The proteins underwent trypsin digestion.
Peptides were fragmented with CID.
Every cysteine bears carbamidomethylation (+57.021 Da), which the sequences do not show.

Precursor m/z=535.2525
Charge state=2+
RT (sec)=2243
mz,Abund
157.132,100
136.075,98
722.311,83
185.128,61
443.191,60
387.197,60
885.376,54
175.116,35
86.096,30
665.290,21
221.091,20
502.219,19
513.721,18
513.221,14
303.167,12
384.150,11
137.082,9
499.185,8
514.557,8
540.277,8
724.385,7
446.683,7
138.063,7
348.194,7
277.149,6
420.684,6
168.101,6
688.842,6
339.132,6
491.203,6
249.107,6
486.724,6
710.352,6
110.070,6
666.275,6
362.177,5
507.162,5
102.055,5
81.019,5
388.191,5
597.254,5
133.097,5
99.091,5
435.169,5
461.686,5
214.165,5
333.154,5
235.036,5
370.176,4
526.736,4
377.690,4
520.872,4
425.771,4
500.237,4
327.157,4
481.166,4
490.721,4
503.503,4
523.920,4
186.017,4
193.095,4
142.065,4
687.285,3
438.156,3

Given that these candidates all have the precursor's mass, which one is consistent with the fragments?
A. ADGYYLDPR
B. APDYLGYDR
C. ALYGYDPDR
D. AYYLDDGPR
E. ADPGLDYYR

Option C: ALYGYDPDR.

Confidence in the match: 99%
Peak annotations:
175.116 → y1
387.197 → y3
502.219 → y4
665.290 → y5
333.154 → y5²⁺
722.311 → y6
885.376 → y7
443.191 → y7²⁺
185.128 → b2
348.194 → b3
370.176 → y3-NH3
490.721 → y8-H2O²⁺
157.132 → a2
526.736 → precursor-NH3²⁺
221.091 → internal-YG
499.185 → internal-YGYD
86.096 → immonium L/I
136.075 → immonium Y